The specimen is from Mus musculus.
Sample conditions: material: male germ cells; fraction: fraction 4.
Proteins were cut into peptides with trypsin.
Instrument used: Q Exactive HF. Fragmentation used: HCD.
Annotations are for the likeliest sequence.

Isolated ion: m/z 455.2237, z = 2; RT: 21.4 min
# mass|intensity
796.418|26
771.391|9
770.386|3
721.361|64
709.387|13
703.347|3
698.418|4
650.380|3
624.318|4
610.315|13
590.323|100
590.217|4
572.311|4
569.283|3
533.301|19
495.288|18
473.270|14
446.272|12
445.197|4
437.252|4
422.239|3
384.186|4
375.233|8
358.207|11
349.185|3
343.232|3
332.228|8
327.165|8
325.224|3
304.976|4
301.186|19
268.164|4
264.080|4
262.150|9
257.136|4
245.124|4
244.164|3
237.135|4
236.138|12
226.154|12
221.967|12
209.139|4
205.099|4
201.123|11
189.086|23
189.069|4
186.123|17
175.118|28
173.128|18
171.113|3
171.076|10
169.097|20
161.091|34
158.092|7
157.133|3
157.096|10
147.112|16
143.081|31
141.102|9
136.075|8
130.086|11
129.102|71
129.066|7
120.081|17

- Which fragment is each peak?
  158.092	y1-NH3
161.091	a2
171.076	b2-H2O
173.128	internal IS-CO
175.118	y1
189.069	internal MG
189.086	b2
201.123	internal IS
245.124	y2-NH3
262.150	y2
358.207	y3-NH3
375.233	y3
446.272	y4
533.301	y5
572.311	y6-H2O
590.323	y6
703.347	y7-H2O
721.361	y7

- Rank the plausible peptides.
  STMGSAISR
Probability: 0.99

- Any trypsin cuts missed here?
  Missed sites: 0.

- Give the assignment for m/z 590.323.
  What appears at m/z 590.323 is y6, namely the last 6 residues (GSAISR), charge 1+.